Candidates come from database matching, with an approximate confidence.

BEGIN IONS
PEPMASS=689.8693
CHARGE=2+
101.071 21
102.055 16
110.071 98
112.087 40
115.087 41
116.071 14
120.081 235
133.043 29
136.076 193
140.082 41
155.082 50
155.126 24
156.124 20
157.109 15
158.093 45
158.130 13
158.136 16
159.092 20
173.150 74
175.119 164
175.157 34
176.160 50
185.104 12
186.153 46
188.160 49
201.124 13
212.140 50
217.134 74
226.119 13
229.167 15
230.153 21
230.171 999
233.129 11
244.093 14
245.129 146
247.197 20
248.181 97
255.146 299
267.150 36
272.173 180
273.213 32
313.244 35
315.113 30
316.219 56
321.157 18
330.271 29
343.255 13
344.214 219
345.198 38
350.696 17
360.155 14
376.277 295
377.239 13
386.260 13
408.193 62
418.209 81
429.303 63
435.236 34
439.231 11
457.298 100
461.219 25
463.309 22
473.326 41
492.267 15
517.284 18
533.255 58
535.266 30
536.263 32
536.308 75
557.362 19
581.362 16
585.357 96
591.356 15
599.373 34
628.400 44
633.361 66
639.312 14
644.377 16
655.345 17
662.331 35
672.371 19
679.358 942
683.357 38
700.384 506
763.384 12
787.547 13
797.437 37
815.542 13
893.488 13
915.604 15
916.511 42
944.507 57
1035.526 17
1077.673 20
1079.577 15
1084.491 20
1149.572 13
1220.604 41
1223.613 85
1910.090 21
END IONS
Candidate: [+229.1629]-NLQDPFYPR (99%)
PTMs: a TMT 6/10/11-plex tag on the N-terminus; Explained intensity: 68%; Cleavages seen: 8 of 8; Observed mass: 1377.724 Da
Fragment assignments:
101.07 imm Q
112.09 imm R-NH3
120.08 imm F
136.08 imm Y
157.11 y1-H2O
158.09 y1-NH3
175.12 y1
217.13 int. PF-CO
230.17 intact tag
244.09 int. QD
245.13 int. PF
255.15 y2-NH3
272.17 y2
316.22 a1
344.21 b1
360.16 int. DPF
408.19 int. PFY
418.21 y3-NH3
429.30 a2
435.24 y3
457.30 b2
557.36 a3
585.36 b3
662.33 y5-NH3
679.36 y5
683.36 b4-NH3
700.38 b4
797.44 b5
916.51 a6
944.51 b6
1035.53 y8

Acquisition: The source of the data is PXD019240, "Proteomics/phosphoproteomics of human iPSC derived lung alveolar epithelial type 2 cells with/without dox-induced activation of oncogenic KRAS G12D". The sample was obtained from Homo sapiens. Conditions of this sample: strain: iPSC line with NKX2-1 GFP and SFTPC tdTomato reporters; material: iPSC-derived alveolar epithelial type 2 cells; genotype: doxycycline-inducible KRAS G12D in AAVS1; extract: whole proteome; tmt mix: doxycycline vs vehicle. Enzyme: trypsin. Run on Q Exactive HF-X. Fragments with a clear isotope pattern were recalculated as singly charged ions.